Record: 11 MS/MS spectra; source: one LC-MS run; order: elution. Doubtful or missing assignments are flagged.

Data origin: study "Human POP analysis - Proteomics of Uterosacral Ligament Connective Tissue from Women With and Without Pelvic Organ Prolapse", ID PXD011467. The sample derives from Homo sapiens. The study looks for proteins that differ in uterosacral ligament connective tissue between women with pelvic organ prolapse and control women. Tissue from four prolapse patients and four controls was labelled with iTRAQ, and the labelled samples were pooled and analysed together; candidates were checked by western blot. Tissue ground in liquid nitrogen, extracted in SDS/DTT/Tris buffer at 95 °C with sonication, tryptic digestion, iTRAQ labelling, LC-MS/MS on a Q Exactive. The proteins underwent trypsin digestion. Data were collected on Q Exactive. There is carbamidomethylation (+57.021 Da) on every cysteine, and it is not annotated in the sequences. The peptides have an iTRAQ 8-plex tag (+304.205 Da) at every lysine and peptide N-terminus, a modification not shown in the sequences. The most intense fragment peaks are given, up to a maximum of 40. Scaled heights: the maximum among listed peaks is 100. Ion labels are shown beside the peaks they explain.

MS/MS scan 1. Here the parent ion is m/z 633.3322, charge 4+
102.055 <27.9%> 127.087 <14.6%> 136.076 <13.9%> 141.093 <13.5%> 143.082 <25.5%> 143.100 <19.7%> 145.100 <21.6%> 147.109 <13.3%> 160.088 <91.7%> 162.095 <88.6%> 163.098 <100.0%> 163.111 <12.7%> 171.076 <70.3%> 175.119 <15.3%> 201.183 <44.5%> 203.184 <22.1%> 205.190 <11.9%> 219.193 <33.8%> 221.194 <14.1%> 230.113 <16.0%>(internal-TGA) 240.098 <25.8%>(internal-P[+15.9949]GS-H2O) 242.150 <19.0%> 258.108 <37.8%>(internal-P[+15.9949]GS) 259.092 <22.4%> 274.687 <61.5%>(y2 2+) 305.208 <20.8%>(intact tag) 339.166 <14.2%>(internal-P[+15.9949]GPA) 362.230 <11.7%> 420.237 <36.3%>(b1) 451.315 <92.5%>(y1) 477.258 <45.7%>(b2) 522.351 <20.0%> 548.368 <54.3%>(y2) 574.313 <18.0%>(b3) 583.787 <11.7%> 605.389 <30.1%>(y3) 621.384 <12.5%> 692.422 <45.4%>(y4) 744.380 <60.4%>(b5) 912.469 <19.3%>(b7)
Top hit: DGPP[+15.9949]GPAGNTGAP[+15.9949]GSP[+15.9949]GVSGPK
Match confidence: tentative, 40%

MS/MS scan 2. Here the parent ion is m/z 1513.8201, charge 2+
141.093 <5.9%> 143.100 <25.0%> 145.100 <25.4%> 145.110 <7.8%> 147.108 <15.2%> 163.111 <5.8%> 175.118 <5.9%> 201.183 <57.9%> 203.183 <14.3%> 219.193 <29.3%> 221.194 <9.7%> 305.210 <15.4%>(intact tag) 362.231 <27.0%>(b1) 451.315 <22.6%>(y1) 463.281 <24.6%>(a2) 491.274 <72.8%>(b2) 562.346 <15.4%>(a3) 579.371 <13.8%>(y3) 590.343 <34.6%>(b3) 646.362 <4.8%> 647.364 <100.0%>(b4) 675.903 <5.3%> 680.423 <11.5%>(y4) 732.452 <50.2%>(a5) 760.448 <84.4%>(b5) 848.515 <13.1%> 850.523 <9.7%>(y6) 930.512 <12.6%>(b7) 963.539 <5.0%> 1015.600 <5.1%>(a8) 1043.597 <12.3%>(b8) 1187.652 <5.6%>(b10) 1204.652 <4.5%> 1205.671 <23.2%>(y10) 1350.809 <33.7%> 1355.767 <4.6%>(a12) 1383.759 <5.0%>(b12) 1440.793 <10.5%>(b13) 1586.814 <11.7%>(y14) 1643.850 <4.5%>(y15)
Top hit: GEVGLP[+15.9949]GLSGPVGPP[+15.9949]GNP[+15.9949]GANGLTGAK
Match confidence: fair, 70%

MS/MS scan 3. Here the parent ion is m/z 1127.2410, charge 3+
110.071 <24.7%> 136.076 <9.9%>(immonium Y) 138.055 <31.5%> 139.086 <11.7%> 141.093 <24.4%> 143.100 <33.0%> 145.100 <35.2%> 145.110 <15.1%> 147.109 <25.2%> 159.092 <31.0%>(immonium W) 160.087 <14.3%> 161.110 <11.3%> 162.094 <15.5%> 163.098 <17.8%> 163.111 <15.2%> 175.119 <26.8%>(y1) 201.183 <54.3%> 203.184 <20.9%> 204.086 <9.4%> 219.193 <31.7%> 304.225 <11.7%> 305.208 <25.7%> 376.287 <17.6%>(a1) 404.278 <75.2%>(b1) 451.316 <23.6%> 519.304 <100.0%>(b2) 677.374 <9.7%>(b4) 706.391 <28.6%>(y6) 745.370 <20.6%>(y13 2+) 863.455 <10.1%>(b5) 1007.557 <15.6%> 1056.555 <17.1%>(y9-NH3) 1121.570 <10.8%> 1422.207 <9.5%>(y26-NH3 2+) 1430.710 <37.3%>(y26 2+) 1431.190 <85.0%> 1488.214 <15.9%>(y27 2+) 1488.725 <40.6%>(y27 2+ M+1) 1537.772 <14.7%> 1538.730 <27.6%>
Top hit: VN[+0.9840]GTWLQAGVVSWGEGCAQPNRPGIYTR via the M+1 peak
Match confidence: good, 90%

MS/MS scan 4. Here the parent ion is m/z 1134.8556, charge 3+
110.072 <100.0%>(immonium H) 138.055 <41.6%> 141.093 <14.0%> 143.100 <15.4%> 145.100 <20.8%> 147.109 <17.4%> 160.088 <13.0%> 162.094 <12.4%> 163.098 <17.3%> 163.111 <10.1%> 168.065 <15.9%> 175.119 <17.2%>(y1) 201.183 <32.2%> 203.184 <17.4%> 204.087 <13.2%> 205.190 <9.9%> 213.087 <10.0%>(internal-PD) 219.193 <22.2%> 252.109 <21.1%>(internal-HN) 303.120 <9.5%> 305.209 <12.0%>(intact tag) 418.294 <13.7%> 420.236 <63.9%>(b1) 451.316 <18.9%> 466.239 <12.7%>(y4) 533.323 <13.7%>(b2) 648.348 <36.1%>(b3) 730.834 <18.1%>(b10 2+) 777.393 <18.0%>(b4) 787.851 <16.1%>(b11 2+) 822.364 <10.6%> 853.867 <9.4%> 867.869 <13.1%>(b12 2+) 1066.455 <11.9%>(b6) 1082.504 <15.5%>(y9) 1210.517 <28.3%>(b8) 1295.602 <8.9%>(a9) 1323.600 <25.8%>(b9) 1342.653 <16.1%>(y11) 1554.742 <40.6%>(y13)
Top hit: DIDECESGIHNCLPDFICQNTLGSFR via the M+1 peak
Match confidence: firm, 99%

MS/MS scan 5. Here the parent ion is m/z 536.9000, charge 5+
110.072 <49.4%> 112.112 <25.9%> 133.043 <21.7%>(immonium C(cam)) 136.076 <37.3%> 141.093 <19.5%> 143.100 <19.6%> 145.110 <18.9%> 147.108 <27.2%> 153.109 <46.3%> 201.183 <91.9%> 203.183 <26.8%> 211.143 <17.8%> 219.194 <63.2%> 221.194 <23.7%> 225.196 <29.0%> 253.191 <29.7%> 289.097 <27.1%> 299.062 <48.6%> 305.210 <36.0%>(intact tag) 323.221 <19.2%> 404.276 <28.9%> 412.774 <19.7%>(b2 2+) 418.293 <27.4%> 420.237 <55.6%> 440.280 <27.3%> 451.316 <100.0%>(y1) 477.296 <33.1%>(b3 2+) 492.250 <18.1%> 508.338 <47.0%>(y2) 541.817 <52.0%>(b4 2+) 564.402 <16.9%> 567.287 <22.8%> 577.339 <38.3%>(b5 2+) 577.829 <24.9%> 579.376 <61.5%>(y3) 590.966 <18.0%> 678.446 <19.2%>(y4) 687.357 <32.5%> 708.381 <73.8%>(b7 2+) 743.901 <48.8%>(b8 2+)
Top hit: SKEEAFDAICQ[+0.9840]LVAGK via the M+1 peak
Match confidence: tentative, 60%
Not ruled out: SKEEAFDAICQLVAGK via the M+2 peak (speculative, 25%)

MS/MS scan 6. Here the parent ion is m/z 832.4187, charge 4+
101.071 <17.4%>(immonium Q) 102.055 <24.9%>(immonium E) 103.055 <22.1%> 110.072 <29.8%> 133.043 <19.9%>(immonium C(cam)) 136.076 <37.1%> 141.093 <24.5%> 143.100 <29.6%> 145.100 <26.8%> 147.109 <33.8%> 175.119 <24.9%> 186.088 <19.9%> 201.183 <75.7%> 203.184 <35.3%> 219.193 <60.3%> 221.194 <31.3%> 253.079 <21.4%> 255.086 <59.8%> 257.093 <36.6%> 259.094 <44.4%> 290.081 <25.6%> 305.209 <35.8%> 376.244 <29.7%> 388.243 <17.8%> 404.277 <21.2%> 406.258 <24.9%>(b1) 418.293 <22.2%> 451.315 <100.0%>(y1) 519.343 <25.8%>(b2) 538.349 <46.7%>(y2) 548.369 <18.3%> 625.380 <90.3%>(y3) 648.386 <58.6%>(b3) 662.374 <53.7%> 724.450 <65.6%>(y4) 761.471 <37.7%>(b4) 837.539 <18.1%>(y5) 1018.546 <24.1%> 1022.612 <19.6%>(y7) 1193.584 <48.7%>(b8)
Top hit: TIELSDDDFLGECECTLGQIVSSK via the M+2 peak
Match confidence: good, 90%

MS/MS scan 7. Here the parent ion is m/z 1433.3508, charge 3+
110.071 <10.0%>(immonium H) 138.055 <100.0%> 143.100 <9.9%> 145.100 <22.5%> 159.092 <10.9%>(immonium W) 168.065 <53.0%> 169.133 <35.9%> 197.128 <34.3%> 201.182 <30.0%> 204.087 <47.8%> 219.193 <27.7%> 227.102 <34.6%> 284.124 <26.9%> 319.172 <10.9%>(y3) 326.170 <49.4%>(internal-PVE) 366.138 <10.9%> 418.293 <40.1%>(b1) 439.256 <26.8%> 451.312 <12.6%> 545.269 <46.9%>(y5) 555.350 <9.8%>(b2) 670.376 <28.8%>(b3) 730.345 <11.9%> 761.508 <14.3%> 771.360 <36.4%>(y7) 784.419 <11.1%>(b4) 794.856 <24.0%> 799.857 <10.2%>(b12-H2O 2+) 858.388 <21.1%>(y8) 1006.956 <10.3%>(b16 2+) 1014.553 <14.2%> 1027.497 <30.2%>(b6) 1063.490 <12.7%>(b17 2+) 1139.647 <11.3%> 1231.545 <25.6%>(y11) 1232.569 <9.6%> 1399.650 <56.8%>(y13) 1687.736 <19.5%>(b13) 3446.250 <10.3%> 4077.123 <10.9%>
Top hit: LHDNQN[+0.9840]GWSGDSAPVELILSDETLPAPEFSPEPESGR via the M+2 peak
Match confidence: good, 85%

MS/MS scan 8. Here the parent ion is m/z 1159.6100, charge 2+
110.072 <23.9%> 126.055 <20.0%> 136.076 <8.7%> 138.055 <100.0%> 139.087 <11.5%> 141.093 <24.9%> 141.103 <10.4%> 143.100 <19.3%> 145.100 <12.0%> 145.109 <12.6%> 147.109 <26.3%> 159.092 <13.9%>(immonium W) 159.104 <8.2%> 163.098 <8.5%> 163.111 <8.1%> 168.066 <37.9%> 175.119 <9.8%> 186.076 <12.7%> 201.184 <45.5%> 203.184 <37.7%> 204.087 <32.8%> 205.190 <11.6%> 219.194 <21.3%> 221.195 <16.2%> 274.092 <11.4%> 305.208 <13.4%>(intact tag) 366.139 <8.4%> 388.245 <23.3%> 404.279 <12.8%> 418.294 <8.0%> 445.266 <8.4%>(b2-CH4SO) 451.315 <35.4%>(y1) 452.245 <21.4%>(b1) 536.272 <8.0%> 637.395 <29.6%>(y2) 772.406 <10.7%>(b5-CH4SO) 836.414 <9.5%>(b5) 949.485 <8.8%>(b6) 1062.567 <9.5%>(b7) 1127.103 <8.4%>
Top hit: M[+15.9949]GPTELLIEMEDWK via the M+2 peak
Match confidence: fair, 80%

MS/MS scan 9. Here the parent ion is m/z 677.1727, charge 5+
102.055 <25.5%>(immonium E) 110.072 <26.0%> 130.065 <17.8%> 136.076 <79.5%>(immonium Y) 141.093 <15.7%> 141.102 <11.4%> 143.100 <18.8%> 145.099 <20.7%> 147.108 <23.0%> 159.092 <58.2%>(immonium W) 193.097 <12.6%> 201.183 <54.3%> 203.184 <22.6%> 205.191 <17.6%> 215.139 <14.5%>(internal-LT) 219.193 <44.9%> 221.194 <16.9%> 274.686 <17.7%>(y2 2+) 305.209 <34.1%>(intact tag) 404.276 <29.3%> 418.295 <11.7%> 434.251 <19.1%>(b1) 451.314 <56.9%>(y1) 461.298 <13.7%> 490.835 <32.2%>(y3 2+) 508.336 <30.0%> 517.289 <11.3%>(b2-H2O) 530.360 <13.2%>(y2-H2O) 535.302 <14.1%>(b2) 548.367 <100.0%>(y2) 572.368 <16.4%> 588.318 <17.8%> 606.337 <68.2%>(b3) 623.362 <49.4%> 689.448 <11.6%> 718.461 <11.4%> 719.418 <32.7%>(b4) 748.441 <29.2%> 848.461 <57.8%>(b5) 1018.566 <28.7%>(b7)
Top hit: ETAIELGYLTAEQFDEWVKPK via the M+2 peak
Match confidence: tentative, 55%
Not ruled out: ETAIELGYLTAEQ[+0.9840]FDEWVKPK via the M+1 peak (speculative, 30%)

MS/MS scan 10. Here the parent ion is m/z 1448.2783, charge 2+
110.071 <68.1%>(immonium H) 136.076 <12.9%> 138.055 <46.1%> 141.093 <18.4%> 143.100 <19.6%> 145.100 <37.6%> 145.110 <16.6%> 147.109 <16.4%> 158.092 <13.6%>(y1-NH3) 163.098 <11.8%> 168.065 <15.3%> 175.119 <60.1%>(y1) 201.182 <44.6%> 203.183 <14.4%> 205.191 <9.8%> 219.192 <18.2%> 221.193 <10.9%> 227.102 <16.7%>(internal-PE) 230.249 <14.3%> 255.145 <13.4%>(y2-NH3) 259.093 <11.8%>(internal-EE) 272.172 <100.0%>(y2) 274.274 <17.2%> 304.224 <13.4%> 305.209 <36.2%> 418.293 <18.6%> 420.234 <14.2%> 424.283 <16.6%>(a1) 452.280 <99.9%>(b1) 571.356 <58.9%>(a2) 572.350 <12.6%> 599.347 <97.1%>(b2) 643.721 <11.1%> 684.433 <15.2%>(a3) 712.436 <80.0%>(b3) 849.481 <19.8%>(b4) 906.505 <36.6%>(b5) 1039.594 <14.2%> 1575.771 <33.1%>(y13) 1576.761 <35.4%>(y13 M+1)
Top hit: FFLHGVTLVPIEEFSPEFVEPR via the M+2 peak
Match confidence: good, 90%

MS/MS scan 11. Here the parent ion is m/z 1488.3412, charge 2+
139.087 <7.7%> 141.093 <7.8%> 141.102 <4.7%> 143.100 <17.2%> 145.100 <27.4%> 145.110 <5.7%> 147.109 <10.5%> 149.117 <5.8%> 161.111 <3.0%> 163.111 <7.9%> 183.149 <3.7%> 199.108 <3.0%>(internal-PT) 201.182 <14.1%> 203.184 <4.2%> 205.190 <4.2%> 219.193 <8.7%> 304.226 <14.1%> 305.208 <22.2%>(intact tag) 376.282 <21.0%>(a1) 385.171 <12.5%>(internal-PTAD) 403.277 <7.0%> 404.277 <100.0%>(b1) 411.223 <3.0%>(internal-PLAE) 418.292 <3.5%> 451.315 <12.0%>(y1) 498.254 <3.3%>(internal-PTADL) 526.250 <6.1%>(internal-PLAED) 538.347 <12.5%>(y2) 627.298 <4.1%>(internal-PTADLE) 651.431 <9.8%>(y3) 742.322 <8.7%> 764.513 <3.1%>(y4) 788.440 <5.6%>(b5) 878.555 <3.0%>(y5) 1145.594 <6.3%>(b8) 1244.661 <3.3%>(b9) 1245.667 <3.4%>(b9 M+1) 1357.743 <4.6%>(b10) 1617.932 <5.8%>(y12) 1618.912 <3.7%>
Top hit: VPTADLEDVLPLAEDITNILSK via the M+1 peak
Match confidence: good, 90%